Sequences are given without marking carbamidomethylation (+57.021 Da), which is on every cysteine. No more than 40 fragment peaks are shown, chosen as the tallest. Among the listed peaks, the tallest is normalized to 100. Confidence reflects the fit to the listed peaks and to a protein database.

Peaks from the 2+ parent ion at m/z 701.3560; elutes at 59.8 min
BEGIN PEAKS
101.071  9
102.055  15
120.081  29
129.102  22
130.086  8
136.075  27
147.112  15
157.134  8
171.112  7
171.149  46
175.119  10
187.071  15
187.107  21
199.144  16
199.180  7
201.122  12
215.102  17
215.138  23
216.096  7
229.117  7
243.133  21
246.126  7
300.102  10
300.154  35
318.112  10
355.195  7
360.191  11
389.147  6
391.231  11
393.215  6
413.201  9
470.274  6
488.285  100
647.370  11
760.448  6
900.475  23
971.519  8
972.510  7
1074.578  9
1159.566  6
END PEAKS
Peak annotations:
- imm. E, 102.055
- imm. F, 120.081
- y1-H2O, 129.102
- y1-NH3, 130.086
- y1, 147.112
- internal EG, 187.071
- internal VD-CO, 187.107
- internal TV, 201.122
- internal VD, 215.102
- a2, 215.138
- b2, 243.133
- internal EGM-H2O, 300.102
- b3, 300.154
- internal EGM, 318.112
- internal EGMA, 389.147
- y3, 391.231
- y7-H2O^2, 393.215
- internal PTVD, 413.201
- y4-H2O, 470.274
- y4, 488.285
- y8, 900.475
- y9, 971.519
- y11, 1159.566
Hits:
* IEGMAPTVDPPFK (firm, 99%)
Mods: none; Monoisotopic mass: 1400.7010 Da; Intensity explained: 68%; Bonds covered: 7 of 12; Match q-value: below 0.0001; Species: Phaeocystis antarctica; Measured neutral mass: 1400.697 Da

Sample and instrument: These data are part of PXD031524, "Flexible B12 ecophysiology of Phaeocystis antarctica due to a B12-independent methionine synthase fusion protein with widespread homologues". Sample species: Phaeocystis antarctica. Protease: trypsin. MS instrument: Q Exactive.